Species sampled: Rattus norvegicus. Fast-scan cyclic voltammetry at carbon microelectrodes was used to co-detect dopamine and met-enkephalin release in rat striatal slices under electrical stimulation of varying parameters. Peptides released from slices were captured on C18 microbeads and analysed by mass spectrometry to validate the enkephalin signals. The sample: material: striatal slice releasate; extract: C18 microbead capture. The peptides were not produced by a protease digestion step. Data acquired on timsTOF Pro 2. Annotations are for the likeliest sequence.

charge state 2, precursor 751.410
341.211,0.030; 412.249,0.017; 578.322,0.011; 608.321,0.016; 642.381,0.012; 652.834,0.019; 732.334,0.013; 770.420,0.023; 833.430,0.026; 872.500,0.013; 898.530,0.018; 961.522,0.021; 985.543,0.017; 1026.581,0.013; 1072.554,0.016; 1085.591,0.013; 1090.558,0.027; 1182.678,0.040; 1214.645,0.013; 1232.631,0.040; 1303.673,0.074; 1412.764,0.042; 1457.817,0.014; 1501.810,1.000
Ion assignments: 341.211 is b(4), 412.249 is b(5), 608.321 is y(12)-NH3++, 642.381 is b(13)++, 770.420 is b(8), 833.430 is y(8), 898.530 is b(9), 961.522 is y(9), 1026.581 is b(10), 1072.554 is y(10)-H2O, 1090.558 is y(10), 1182.678 is b(12), 1214.645 is y(12)-H2O, 1232.631 is y(12), 1303.673 is y(13), 1412.764 is b(14), 1501.810 is precursor
Peptide call: VVAAAEKTKQGVTEA
Chance of being right: 99%
PTMs: none
Formula: C64H112N18O23
Intensity explained: 93%
Cleavages seen: 12 of 14
Protein match: Beta-synuclein (Sncb, Q63754)
Order not shown by the fragments: G11-V12